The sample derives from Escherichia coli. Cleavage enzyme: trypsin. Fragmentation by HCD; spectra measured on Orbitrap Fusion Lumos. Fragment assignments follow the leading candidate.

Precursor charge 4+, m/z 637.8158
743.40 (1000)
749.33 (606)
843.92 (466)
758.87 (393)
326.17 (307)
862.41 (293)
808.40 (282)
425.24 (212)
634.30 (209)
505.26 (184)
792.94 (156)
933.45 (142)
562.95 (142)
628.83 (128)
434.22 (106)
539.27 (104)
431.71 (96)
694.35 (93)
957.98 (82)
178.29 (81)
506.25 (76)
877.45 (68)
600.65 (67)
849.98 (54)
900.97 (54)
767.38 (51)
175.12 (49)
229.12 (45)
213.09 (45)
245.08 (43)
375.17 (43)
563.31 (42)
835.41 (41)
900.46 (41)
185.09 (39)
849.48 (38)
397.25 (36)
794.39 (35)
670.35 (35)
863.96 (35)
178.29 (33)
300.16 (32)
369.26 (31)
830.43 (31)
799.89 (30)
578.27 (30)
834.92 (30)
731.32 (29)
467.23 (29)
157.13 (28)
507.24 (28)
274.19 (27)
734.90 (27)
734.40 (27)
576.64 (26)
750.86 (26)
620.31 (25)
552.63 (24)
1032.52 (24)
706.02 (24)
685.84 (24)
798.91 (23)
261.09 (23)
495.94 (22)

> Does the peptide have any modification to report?
Yes, the peptide has carbamidomethylation on C20.

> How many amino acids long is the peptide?
Its length is 22 residues.

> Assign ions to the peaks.
y(1) 175.12, y(2) 274.19, y(3) 434.22, y(4) 505.26, y(5) 634.30, y(6) 749.33, y(6)²⁺ 375.17, y(7) 862.41, y(7)²⁺ 431.71, y(8) 933.45, y(8)²⁺ 467.23, y(9) 1032.52, b(3) 369.26, b(6) 670.35, b(10)²⁺ 563.31, b(11)²⁺ 628.83, b(12)²⁺ 694.35, b(13)²⁺ 758.87, b(13)³⁺ 506.25, b(14)²⁺ 808.40, b(14)³⁺ 539.27, b(15)²⁺ 843.92, b(15)³⁺ 562.95, b(16)²⁺ 900.46, b(16)³⁺ 600.65, b(17)²⁺ 957.98, y(6)-H2O 731.32, b(11)-NH3²⁺ 620.31, b(12)-NH3²⁺ 685.84, b(14)-NH3²⁺ 799.89, b(15)-H2O²⁺ 834.92, b(15)-NH3²⁺ 835.41, internal EV 229.12, internal DE 245.08, internal ME 261.09, internal IEG 300.16, b(16)²⁺ M+1 900.97

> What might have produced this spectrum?
RVIEGDKNVNMMEVAIDEAC(cam)VR
Match confidence: confident
Competing matches: none